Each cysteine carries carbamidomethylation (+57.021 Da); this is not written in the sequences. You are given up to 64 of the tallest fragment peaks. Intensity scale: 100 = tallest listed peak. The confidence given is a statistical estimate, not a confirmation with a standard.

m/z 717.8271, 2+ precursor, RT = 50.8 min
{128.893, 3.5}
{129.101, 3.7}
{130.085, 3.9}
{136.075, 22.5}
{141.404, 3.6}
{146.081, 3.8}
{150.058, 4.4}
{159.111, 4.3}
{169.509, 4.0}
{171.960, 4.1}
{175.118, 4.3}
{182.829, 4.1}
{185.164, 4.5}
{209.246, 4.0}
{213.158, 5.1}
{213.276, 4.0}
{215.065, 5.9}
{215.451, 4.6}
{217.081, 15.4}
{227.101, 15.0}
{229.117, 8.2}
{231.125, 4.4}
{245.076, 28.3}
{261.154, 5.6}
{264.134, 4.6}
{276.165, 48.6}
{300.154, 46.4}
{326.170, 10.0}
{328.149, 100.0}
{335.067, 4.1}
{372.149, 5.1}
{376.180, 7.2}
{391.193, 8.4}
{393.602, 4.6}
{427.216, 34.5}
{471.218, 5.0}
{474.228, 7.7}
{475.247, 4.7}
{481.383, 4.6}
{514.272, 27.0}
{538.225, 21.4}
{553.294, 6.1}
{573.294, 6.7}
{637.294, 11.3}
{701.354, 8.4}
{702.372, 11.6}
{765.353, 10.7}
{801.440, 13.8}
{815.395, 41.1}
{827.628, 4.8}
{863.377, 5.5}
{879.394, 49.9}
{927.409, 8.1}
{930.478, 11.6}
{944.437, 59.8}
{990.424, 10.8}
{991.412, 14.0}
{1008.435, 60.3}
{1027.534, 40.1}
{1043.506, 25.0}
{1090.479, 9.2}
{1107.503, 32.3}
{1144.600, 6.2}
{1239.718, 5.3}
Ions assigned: y1 (175.118), internal IV-CO (185.164), internal IV (213.158), b2 (215.065), internal DT (217.081), internal DI (229.117), y2 (276.165), a3 (300.154), b3 (328.149), internal ENQ (372.149), y3 (391.193), b4 (427.216), internal VENQ (471.218), y4-CH4SO (474.228), y4 (538.225), y5-CH4SO (573.294), y5 (637.294), y6-CH4SO (701.354), y6 (765.353), y7-CH4SO (815.395), y7 (879.394), y8-CH4SO (944.437), y8-H2O (990.424), y8-NH3 (991.412), y8 (1008.435), y9-CH4SO (1043.506), y9-NH3 (1090.479), y9 (1107.503)
Proposed peptide: (fo)-ADIVENQVM(ox)DTR, 85%
Molecular formula: C57H95N17O24S; Monoisotopic mass: 1433.6457 Da; From protein: Glutathione S-transferase Mu 1 (Gstm1, P10649); Residues: 97-108; Organism: Mus musculus; Neutral mass: 1433.640 Da; Residues whose order the peaks leave open: A1-D2

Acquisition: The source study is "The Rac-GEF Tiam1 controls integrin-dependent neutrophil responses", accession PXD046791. organism=Mus musculus. Conditions of this sample: material: neutrophils; treatment: fMLP; bait GST-Rac1-G15A; extract: GST-Rac1-G15A pull-down, high-pH reversed-phase fractions. Digestion enzyme: trypsin. Acquisition details: instrument Orbitrap Fusion Lumos, fragmentation HCD.